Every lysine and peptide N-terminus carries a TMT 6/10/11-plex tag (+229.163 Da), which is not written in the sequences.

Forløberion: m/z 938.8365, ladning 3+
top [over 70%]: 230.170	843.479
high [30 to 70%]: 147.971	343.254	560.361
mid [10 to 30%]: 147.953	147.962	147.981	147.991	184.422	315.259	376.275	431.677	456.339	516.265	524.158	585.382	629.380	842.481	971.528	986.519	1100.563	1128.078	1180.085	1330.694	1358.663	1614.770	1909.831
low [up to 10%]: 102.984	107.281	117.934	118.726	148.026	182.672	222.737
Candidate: ILEQEEEEEQAGKPGEPSK 0.99
Formula: C113[13C]12H203N26[15N]3O43 | Calculated mass: 2813.4903 Da | Explained intensity: 68% | Bonds covered: 12 of 18 | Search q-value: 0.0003 | Source protein: Serrate RNA effector molecule homolog (SRRT, A0A8C0P6D2) | Protein's organism: Canis lupus | Precursor neutral mass: 2813.488 Da | Order not shown by the fragments: Q4-E5, Q10-A11, P14-E16, P17-S18
Fragment matches: 230.170 intact tag, 315.259 a1+, 343.254 b1+, 376.275 y1+, 456.339 b2+, 560.361 y3+, 585.382 b3+, 629.380 y8++, 842.481 b5+, 843.479 y6+, 971.528 b6+, 986.519 b13++, 1100.563 b7+, 1128.078 b16++, 1180.085 y17++, 1358.663 b9+, 1614.770 b12+

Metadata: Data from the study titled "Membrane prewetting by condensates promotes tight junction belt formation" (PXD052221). The material is from Canis lupus familiaris. Experimental condition: strain: MDCK-II. Proteolytic enzyme: trypsin. Instrument | Orbitrap Fusion Lumos.